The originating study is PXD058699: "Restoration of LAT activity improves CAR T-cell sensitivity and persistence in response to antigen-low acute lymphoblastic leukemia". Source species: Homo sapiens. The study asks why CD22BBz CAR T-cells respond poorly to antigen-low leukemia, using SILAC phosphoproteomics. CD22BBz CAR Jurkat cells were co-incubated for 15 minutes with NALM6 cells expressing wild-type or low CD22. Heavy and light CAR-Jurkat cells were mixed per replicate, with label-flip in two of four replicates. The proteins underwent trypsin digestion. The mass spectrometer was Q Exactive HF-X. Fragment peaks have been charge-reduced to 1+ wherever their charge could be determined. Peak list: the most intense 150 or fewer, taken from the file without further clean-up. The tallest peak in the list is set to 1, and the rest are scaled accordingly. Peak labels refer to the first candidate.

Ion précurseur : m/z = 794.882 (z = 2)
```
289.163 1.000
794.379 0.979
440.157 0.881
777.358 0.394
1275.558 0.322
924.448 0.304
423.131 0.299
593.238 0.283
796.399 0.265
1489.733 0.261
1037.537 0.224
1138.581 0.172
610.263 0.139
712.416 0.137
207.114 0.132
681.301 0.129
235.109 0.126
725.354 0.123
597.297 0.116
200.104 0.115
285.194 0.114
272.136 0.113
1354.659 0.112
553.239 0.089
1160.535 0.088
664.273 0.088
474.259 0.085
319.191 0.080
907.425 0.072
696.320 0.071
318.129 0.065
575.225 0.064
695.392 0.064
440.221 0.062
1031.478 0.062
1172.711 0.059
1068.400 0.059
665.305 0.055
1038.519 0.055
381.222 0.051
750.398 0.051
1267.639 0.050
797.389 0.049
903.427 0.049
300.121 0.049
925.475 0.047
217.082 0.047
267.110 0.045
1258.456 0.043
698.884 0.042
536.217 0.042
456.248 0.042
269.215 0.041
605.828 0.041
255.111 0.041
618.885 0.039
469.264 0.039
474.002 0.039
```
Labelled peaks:
mz,ion
381.222,y3
597.297,y5
725.354,y6
924.448,y8
1037.537,y9
1138.581,y10
1267.639,y11
1354.659,y12
235.109,b2
907.425,y8-NH3
207.114,a2
300.121,internal SET-H2O
318.129,internal SET
Rank 1: YASETLQAQSEEAR[+6.0201]
P(correct): 0.99
PTMs: a heavy SILAC label on R14
Explained intensity: 18%
Backbone bonds with an ion: 8 of 13
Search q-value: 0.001
Protein's organism: Homo sapiens
Stretches of unproven order: Y1-A2, Q7-A8, S10-E11, E12-R14